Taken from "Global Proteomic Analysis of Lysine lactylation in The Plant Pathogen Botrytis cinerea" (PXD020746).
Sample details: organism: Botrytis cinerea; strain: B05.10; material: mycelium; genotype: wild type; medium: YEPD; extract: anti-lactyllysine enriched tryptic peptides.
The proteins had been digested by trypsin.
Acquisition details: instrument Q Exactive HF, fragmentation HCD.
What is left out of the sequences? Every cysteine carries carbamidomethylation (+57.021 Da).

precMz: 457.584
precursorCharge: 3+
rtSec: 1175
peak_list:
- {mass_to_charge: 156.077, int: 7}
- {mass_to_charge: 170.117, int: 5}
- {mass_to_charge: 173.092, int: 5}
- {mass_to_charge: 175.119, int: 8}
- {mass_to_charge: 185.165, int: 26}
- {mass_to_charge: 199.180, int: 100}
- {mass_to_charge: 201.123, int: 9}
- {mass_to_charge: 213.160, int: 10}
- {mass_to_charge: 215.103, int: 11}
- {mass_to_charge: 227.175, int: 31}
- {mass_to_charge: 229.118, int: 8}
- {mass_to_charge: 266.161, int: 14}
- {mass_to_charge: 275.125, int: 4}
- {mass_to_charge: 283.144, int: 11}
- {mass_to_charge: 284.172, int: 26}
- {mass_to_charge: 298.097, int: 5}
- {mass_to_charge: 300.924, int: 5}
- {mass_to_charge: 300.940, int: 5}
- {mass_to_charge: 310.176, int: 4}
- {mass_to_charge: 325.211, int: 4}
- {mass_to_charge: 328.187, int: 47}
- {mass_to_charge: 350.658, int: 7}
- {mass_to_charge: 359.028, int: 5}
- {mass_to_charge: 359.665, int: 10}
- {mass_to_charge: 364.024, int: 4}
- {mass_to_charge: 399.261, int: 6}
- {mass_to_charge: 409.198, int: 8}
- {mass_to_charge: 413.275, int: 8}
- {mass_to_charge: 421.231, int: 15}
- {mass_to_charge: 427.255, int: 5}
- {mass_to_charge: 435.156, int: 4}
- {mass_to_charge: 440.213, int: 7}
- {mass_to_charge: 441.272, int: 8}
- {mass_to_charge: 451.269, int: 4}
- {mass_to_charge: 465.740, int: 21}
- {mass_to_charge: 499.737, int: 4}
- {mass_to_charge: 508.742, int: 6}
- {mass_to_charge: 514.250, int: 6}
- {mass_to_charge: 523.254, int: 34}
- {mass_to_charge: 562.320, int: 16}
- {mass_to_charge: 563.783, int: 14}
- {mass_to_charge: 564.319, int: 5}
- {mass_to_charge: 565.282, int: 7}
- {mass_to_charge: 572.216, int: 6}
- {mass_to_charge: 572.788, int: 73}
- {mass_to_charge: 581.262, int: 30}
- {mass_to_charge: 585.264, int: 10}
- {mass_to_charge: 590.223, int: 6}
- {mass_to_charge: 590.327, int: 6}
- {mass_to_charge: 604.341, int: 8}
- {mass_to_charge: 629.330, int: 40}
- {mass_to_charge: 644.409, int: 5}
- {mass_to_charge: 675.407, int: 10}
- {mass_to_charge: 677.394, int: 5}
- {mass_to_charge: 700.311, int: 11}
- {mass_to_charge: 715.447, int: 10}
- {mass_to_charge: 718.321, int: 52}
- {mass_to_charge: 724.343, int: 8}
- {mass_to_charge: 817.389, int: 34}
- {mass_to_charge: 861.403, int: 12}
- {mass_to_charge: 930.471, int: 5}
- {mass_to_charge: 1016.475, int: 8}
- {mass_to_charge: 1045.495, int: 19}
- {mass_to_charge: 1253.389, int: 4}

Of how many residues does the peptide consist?
The peptide is 11 residues long.

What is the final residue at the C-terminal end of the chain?
Lysine [K].

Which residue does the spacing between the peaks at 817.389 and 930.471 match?
The residue matching the gap of 113.082 is leucine or isoleucine (L/I), residue mass 113.084.

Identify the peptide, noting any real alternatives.
ILVDIVHCHHK
Probability: 99%

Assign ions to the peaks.
199.180: a2, 572.788: y9++, 718.321: y5, 328.187: int. LVD, 629.330: y10++, 817.389: y6, 523.254: y8++, 227.175: b2, 581.262: y4, 185.165: int. LV-CO, 284.172: y2, 465.740: y7++, 1045.495: y8, 421.231: y3, 266.161: y2-H2O, 563.783: y9-H2O++, 215.103: int. VD, 213.160: int. LV, 359.665: y5++, 201.123: int. DI-CO, 229.118: int. DI, 441.272: b4, 409.198: y6++, 413.275: a4, 572.216: int. HCHH, 514.250: y8-H2O++, 298.097: int. HC, 930.471: y7, 427.255: int. VDIV, 435.156: int. HCH, 275.125: int. HH

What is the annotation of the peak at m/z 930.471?
At m/z 930.471: y7, corresponding to the last 7 residues (IVHCHHK), charge 1+.